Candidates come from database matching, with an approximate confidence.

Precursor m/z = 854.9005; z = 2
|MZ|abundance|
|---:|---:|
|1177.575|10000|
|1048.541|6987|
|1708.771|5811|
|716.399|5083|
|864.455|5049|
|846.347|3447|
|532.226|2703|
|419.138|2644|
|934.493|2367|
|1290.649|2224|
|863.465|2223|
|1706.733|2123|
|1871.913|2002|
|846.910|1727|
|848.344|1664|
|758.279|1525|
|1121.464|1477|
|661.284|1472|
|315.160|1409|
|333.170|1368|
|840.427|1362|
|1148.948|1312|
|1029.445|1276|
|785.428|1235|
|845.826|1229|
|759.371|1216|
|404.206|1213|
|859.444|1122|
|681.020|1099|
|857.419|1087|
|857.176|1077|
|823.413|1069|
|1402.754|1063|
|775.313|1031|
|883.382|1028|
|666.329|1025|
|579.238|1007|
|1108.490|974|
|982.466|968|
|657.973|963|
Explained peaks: 315.16 = y3-18, 404.21 = y4, 419.14 = b4, 532.23 = b5, 716.40 = y7, 758.28 = b7-17, 759.37 = y14-17^2+, 775.31 = b7, 846.35 = b8, 863.47 = y8, 934.49 = y9, 1048.54 = y10, 1121.46 = b10, 1177.58 = y11, 1290.65 = y12
Best hit: SSDEIENAFQALAEGK
Confidence: 0.99
Also possible: none
Modified residues: none; Formula: C72H113N19O29; Monoisotopic mass: 1707.7952 Da; Share of listed intensity explained: 53%; Bond coverage: 8 of 15; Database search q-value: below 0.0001; Protein's organism: Homo sapiens; Precursor neutral mass: 1707.786 Da; Order not fixed by the main ion series: S1-E4, A11-L12, A13-K16

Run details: Sample organism: Homo sapiens. Sample conditions: material: esophageal biopsy. Proteolysis was carried out with trypsin. Data were collected on timsTOF Pro 2.